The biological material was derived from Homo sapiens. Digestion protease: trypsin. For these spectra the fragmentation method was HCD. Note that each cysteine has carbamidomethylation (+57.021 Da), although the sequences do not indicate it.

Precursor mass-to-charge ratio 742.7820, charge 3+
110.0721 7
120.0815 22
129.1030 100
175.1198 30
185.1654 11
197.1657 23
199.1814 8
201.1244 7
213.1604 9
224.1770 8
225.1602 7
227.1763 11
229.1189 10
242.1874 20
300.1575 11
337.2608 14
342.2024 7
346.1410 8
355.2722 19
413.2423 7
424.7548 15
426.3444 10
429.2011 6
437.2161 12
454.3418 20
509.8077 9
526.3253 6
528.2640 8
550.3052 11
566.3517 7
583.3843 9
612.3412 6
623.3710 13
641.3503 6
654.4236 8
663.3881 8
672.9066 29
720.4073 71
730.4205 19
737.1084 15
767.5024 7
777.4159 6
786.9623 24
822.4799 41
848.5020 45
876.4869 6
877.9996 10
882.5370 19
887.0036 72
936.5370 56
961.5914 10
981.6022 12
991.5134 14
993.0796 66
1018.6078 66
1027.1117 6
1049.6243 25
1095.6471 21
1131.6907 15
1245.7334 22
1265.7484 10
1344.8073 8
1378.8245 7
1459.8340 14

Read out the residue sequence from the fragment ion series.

With a charge of 3+, the precursor at m/z 742.7820 amounts to 2225.324 Da as a neutral molecule.

y ladder, read from the C-terminal end, beginning with water plus a proton (19.018):
y1 175.1198: +156.1020 = R
y3 437.2161: +262.0963 = a gap that fits D + F, or M + M (order open)
y4 550.3052: +113.0891 = L/I
y5 663.3881: +113.0829 = L/I
y6 720.4073: +57.0192 = G
y7 848.5020: +128.0947 = K
y8 961.5914: +113.0894 = L/I
y9 1018.6078: +57.0164 = G
y10 1131.6907: +113.0829 = L/I
y11 1245.7334: +114.0427 = N
y12 1344.8073: +99.0739 = V
y13 1459.8340: +115.0267 = D
Delta (MH+ - last y): 766.50 = an open gap

b ions in order from the N-terminus, measured from a proton (1.007):
b2 242.1874: +241.1801 = a gap that fits K + L/I (order open)
b3 355.2722: +113.0848 = L/I
b4 454.3418: +99.0696 = V
b5 583.3843: +129.0425 = E
b6 654.4236: +71.0393 = A
b7 767.5024: +113.0788 = L/I
b8 882.5370: +115.0346 = D
b9 981.6022: +99.0652 = V
b10 1095.6471: +114.0449 = N
b12 1265.7484: +170.1013 = a gap that fits A + V, or G + L/I (order open)
b13 1378.8245: +113.0761 = L/I

Together the steps give {241.1801}LVEALDVNLGLKGLL{262.0963}R, with each open stretch written as its mass. Leu and Ile weigh the same, so both are written L.

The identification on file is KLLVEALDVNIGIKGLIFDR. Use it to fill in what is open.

241.1801 Da is KL, whose residues add up to 241.179.
262.0963 Da is FD, whose residues add up to 262.095.
Whole peptide: calculated 2225.315 Da, measured 2225.324.

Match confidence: confident
Peak assignments:
* 175.1198 = y1
* 437.2161 = y3
* 550.3052 = y4
* 663.3881 = y5
* 720.4073 = y6
* 848.5020 = y7
* 424.7548 = y7^2
* 961.5914 = y8
* 1018.6078 = y9
* 509.8077 = y9^2
* 1131.6907 = y10
* 566.3517 = y10^2
* 1245.7334 = y11
* 623.3710 = y11^2
* 1344.8073 = y12
* 672.9066 = y12^2
* 1459.8340 = y13
* 730.4205 = y13^2
* 786.9623 = y14^2
* 822.4799 = y15^2
* 887.0036 = y16^2
* 936.5370 = y17^2
* 993.0796 = y18^2
* 1049.6243 = y19^2
* 242.1874 = b2
* 355.2722 = b3
* 454.3418 = b4
* 583.3843 = b5
* 654.4236 = b6
* 767.5024 = b7
* 882.5370 = b8
* 981.6022 = b9
* 1095.6471 = b10
* 1265.7484 = b12
* 1378.8245 = b13
* 877.9996 = y16-H2O^2
* 224.1770 = b2-H2O
* 225.1602 = b2-NH3
* 337.2608 = b3-H2O
* 426.3444 = a4
* 737.1084 = parent-NH3^3
* 185.1654 = int(LV-CO)
* 199.1814 = int(LL-CO)
* 201.1244 = int(VE-CO)
* 213.1604 = int(LV)
* 227.1763 = int(LL)
* 229.1189 = int(VE)
* 300.1575 = int(VEA)
* 342.2024 = int(LVE)
* 413.2423 = int(LVEA)
* 429.2011 = int(EALD)
* 120.0815 = Imm-F